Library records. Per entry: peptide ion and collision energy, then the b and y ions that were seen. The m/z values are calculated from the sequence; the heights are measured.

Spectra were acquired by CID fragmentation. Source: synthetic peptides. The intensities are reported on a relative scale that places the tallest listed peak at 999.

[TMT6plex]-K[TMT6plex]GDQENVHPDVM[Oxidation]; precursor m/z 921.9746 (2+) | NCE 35
* 477.201:300 (y4)
* 565.814:110 (b6^2)
* 587.428:110 (b1)
* 614.260:60 (y5)
* 615.348:240 (b7^2)
* 628.764:20 (y11^2)
* 644.450:30 (b2)
* 683.878:759 (b8^2)
* 713.329:20 (y6)
* 732.404:40 (b9^2)
* 759.477:320 (b3)
* 789.917:999 (b10^2)
* 827.372:60 (y7)
* 839.452:599 (b11^2)
* 887.535:60 (b4)
* 1016.578:90 (b5)
* 1084.473:50 (y9)
* 1130.621:80 (b6)
* 1229.689:270 (b7)
* 1256.521:20 (y11)
* 1366.748:619 (b8)

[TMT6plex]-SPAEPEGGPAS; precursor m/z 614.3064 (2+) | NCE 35
* 274.140:333 (y3)
* 317.202:527 (b1)
* 331.161:194 (y4)
* 388.183:333 (y5)
* 414.255:28 (b2)
* 485.292:832 (b3)
* 517.225:361 (y6)
* 711.387:28 (b5)
* 743.321:250 (y8)
* 814.358:28 (y9)
* 840.430:666 (b6)
* 897.452:416 (b7)
* 911.411:278 (y10)
* 954.473:999 (b8)

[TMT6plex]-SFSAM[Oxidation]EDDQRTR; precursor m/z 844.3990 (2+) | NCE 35
* 276.167:20 (y2)
* 317.202:30 (b1)
* 432.268:20 (y3)
* 464.271:60 (b2)
* 533.733:10 (y8^2)
* 551.303:60 (b3)
* 560.326:999 (y4)
* 622.340:80 (b4)
* 675.353:699 (y5)
* 686.302:20 (y11^2)
* 706.819:30 (b10^2)
* 757.343:150 (b11^2)
* 769.375:100 (b5)
* 790.380:350 (y6)
* 898.418:130 (b6)
* 919.423:20 (y7)
* 1013.445:649 (b7)
* 1066.458:30 (y8)
* 1128.472:779 (b8)
* 1137.495:10 (y9)
* 1256.530:10 (b9)
* 1371.596:10 (y11)
* 1412.631:20 (b10)
* 1513.679:40 (b11)

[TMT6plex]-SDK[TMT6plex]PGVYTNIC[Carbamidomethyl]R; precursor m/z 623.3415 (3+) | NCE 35
* 317.202:30 (b1)
* 335.150:30 (y2)
* 395.247:160 (b3^2)
* 413.697:20 (y6^2)
* 432.229:509 (b2)
* 443.774:30 (b4^2)
* 448.234:20 (y3)
* 472.284:90 (b5^2)
* 521.818:160 (b6^2)
* 562.277:30 (y4)
* 603.350:170 (b7^2)
* 653.874:80 (b8^2)
* 663.324:80 (y5)
* 710.895:470 (b9^2)
* 718.898:999 (y10^2)
* 767.438:260 (b10^2)
* 776.411:50 (y11^2)
* 789.487:30 (b3)
* 826.388:130 (y6)
* 847.453:220 (b11^2)
* 886.540:10 (b4)
* 925.456:20 (y7)
* 982.477:40 (y8)
* 1042.630:10 (b6)
* 1079.530:120 (y9)

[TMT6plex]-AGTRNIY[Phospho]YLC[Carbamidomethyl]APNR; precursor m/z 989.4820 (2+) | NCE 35
* 289.162:60 (y2)
* 301.207:160 (b1)
* 358.229:110 (b2)
* 386.215:819 (y3)
* 447.219:70 (y7^2)
* 457.252:709 (y4)
* 459.276:180 (b3)
* 543.271:20 (b7^2)
* 568.733:60 (y8^2)
* 615.378:749 (b4)
* 617.282:809 (y5)
* 624.802:180 (b8^2)
* 625.275:200 (y9^2)
* 681.344:140 (b9^2)
* 682.297:60 (y10^2)
* 729.421:559 (b5)
* 730.366:889 (y6)
* 760.347:170 (y11^2)
* 761.360:400 (b10^2)
* 796.878:250 (b11^2)
* 810.871:130 (y12^2)
* 839.382:749 (y13^2)
* 842.505:420 (b6)
* 845.405:200 (b12^2)
* 893.430:889 (y7)
* 902.426:999 (b13^2)
* 1085.534:380 (b7)
* 1136.459:370 (y8)
* 1248.598:410 (b8)
* 1249.544:619 (y9)
* 1361.682:529 (b9)
* 1363.586:729 (y10)
* 1519.688:60 (y11)
* 1521.712:220 (b10)
* 1592.749:859 (b11)
* 1620.735:90 (y12)
* 1677.757:90 (y13)
* 1689.802:70 (b12)
* 1803.845:400 (b13)

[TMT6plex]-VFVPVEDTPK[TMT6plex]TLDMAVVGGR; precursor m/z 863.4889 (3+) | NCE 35
* 329.239:90 (b1)
* 388.230:20 (y4)
* 476.307:190 (b2)
* 487.299:20 (y5)
* 558.336:40 (y6)
* 575.375:310 (b3)
* 672.428:20 (b4)
* 688.400:30 (y11^2)
* 689.376:310 (y7)
* 736.926:90 (y12^2)
* 771.497:60 (b5)
* 785.966:50 (b10^2)
* 787.450:999 (y13^2)
* 804.403:50 (y8)
* 836.490:100 (b11^2)
* 844.964:140 (y14^2)
* 893.032:20 (b12^2)
* 900.539:40 (b6)
* 909.485:30 (y15^2)
* 917.487:20 (y9)
* 950.545:320 (b13^2)
* 959.019:20 (y16^2)
* 1007.546:440 (y17^2)
* 1015.566:280 (b7)
* 1016.065:280 (b14^2)
* 1018.535:60 (y10)
* 1051.584:70 (b15^2)
* 1057.080:30 (y18^2)
* 1101.118:60 (b16^2)
* 1116.614:30 (b8)
* 1130.614:190 (y19^2)
* 1150.652:40 (b17^2)
* 1207.674:60 (b19^2)
* 1472.846:20 (y12)
* 1570.925:30 (b10)
* 1573.893:20 (y13)

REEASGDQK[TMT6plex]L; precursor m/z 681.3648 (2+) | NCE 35
* 286.151:60 (b2)
* 415.194:100 (b3)
* 437.188:40 (b8^2)
* 486.231:50 (b4)
* 489.360:50 (y2)
* 573.263:10 (b5)
* 603.314:290 (y9^2)
* 615.817:340 (b9^2)
* 617.418:999 (y3)
* 630.284:60 (b6)
* 732.445:20 (y4)
* 745.311:869 (b7)
* 789.467:20 (y5)
* 873.370:30 (b8)
* 876.499:40 (y6)
* 947.536:160 (y7)
* 1076.578:40 (y8)
* 1205.621:180 (y9)